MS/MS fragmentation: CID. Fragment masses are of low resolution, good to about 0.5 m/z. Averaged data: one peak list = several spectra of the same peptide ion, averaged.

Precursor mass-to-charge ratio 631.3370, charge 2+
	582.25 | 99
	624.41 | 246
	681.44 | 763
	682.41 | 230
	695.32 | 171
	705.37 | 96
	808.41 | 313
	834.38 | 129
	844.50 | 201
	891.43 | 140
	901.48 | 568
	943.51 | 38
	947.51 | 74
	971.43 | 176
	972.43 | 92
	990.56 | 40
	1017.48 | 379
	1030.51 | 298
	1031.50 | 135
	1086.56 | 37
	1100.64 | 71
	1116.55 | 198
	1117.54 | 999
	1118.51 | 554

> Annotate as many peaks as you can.
624.41 y4, 681.44 y5, 682.41 y5+i, 695.32 b6, 808.41 b7, 844.50 y6, 901.48 y7, 943.51 a8, 971.43 b8, 972.43 b8+i, 1030.51 y8, 1031.50 y8+i

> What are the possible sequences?
[+144.1021]-SEGYGGLYK[+144.1021]
Certainty: 99%
Also possible: none found